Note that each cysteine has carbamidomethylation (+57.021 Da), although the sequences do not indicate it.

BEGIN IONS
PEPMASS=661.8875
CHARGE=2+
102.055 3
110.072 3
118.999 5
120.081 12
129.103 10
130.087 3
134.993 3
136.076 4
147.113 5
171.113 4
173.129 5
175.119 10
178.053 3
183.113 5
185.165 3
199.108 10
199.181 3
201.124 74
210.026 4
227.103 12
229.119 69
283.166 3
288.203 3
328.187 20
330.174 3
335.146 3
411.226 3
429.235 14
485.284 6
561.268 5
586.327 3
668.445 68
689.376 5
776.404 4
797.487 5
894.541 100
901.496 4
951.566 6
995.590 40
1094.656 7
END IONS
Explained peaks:
- y1 +R, 175.119
- y2 +I, 288.203
- y6, 668.445
- y7 +E, 797.487
- y8 +P, 894.541
- y9 +T, 995.590
- y10 +V, 1094.656
- b2 +DL, 229.119
- b3 +V, 328.187
- b4 +T, 429.235
- b4-18, 411.226
- a2, 201.124
- int GL, 171.113
- int TP, 199.108
- int PE, 227.103
- imm(E), 102.055
Leading candidate: DLVTPEPGLLIR
How sure: confident
Mods: none; Chemical formula: C60H103N15O18; Calculated mass: 1321.7606 Da; Precursor error: -0.1 ppm; Intensity explained: 80%; Backbone bonds with an ion: 7 of 11; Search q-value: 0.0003; Source protein: Protein DOP1 (DOP1, Q03921); Species: Saccharomyces cerevisiae; Residues the ladder does not order: D1-L2, P7-L10

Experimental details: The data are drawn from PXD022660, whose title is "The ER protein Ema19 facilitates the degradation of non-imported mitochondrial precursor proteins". The study's record names Chlamydomonas reinhardtii and Saccharomyces cerevisiae. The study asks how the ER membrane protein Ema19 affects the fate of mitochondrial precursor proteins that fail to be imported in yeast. Conditions of this sample: material: cell lysate; medium: full medium with 2% glucose; extract: GFP-Trap co-immunoprecipitation, on-bead tryptic digest. Proteolysis was carried out with trypsin. Note that the instrument was Q Exactive HF. Note that fragments of known charge are reported as if singly charged.